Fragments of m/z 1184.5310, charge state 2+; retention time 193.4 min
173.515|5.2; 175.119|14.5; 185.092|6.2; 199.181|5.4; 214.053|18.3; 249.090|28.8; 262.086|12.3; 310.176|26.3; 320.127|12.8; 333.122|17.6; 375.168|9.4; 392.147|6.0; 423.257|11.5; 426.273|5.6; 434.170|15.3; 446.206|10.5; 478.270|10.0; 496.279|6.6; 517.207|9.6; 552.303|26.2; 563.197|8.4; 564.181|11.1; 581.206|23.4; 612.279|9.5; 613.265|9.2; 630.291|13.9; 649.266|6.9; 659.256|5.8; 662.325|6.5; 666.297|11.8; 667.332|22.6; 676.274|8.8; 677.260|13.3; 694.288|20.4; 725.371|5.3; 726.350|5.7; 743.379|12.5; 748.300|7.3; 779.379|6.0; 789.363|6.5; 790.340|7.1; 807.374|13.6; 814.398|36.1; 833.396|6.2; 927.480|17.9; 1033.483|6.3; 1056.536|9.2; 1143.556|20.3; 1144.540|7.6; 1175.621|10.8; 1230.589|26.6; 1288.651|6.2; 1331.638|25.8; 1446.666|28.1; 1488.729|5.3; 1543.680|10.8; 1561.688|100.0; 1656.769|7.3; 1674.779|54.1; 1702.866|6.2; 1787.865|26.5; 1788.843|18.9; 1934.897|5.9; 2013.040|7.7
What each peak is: 185.092 (b_2-CH4SO), 249.090 (b_2), 262.086 (internal-NM(ox)), 310.176 (y_2), 320.127 (b_3), 333.122 (internal-M(ox)AN), 375.168 (internal-NM(ox)L), 392.147 (internal-FDE), 423.257 (y_3), 434.170 (b_4), 446.206 (internal-ANM(ox)L), 517.207 (b_5-CH4SO), 552.303 (y_4), 563.197 (b_5-H2O), 564.181 (b_5-NH3), 581.206 (b_5), 630.291 (b_6-CH4SO), 666.297 (a_6), 667.332 (y_5), 676.274 (b_6-H2O), 677.260 (b_6-NH3), 694.288 (b_6), 743.379 (b_7-CH4SO), 779.379 (a_7), 789.363 (b_7-H2O), 790.340 (b_7-NH3), 807.374 (b_7), 814.398 (y_6), 927.480 (y_7), 1143.556 (y_9), 1230.589 (y_10), 1331.638 (y_11), 1446.666 (y_12), 1543.680 (y_13-H2O), 1561.688 (y_13), 1656.769 (y_14-H2O), 1674.779 (y_14), 1787.865 (y_15), 1934.897 (y_16)
Assignment: TM(ox)ANM(ox)LIDDTSSEIFDELYK
Est. probability: 99%
Modified residues: oxidation on M2 and oxidation on M5
Molecular formula: C101H158N22O39S2
Precursor error: -1.0 ppm
Matched intensity: 78%
Bonds covered: 16 of 19
Source protein: TNF alpha induced protein 8 like 3 (TNFAIP8L3, A0A674HKM8)
Residues: 136-155
Species: Taeniopygia guttata
Observed mass: 2367.047 Da
Order not shown by the fragments: T1-M2, S12-E13, Y19-K20

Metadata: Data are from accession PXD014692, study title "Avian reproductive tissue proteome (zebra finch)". Origin (species): Taeniopygia guttata. The study characterises the germline-restricted chromosome (GRC) of the zebra finch and tests whether GRC-linked gene paralogs are translated. Testes from seven males and ovaries from two females were analysed by gel-fractionated shotgun proteomics, searching for peptides specific to GRC-linked versus autosomal paralogs. Proteins were digested with trypsin. Acquisition details: instrument Q Exactive, fragmentation HCD.